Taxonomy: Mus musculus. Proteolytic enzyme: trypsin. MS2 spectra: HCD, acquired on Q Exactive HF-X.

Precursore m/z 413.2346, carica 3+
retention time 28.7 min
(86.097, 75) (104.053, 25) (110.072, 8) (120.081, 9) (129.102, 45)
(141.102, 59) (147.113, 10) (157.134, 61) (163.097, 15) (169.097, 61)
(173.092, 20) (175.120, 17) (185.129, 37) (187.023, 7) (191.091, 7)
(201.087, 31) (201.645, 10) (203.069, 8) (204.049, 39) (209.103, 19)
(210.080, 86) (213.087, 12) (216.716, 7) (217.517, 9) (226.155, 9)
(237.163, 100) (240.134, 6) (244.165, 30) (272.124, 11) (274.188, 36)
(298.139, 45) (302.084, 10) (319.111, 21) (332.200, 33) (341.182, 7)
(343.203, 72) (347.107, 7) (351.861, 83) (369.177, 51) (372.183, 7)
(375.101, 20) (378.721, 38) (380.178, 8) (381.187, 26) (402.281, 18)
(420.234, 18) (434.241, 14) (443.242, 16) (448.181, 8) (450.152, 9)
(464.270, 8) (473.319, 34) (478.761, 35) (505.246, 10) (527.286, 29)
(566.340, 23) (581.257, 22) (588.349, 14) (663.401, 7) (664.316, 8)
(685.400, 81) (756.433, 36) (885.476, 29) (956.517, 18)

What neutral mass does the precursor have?
Subtract 1.00728 from the m/z and multiply the result by 3: 1236.682 Da.

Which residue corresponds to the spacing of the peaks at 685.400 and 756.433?
They sit 71.033 apart, and that matches alanine (A) (residue mass 71.037).

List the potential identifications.
IAPAEAPDAKVR 99%

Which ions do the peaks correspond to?
  86.097 imm L/I
  141.102 int. AP-CO
  157.134 a2
  169.097 int. AP
  173.092 int. AE-CO
  175.120 y1
  185.129 b2
  201.087 int. AE
  201.645 y3++
  213.087 int. PD
  237.163 y4++
  240.134 int. APA
  272.124 int. AEA
  274.188 y2
  298.139 int. PAE
  343.203 y6++
  351.861 y10+++
  369.177 int. APAE
  378.721 y7++
  402.281 y3
  434.241 y8-H2O++
  443.242 y8++
  473.319 y4
  478.761 y9++
  527.286 y10++
  581.257 int. PAEAPD
  588.349 y5
  685.400 y6
  756.433 y7
  885.476 y8
  956.517 y9